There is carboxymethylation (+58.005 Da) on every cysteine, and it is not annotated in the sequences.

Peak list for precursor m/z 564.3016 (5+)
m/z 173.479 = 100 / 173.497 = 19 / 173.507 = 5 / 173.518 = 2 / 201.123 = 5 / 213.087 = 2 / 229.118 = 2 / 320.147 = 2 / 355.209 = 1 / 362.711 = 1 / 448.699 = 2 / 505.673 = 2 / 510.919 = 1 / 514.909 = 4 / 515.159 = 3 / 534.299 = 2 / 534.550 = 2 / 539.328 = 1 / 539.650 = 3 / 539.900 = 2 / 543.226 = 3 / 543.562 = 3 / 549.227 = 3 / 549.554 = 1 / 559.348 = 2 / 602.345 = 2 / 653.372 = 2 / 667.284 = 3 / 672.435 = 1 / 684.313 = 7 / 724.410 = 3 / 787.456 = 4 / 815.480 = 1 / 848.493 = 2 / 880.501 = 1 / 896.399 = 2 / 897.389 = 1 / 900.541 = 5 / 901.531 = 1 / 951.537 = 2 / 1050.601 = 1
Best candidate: LGHDFNPDVQAAFQKVVAGVANALAHK
Match probability: 90%
Alternatives: none
Modified residues: none; Formula: C127H197N37O36; Precursor error: -0.2 ppm; Bond coverage: 9 of 26; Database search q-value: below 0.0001; Precursor neutral mass: 2816.472 Da
Matched peaks:
y3	355.21
y7^2	362.71
b8^2	448.70
y5	539.33
y6	653.37
b6-NH3	667.28
b6	684.31
y7	724.41
y9	880.50
b8	896.40
y10	951.54
y11	1050.60
Further peaks fit a co-eluting peptide: DLLDLLVEAK, 2+, precursor 564.83. Ions: b2 229.12, y5 559.35, y6 672.44, y7 787.46, y8 900.54

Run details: Sample source (organism): Sus scrofa. Recorded for this sample: material: vocal fold; treatment: native (not decellularized). Enzyme: trypsin. The mass spectrometer used for acquisition was Orbitrap Fusion.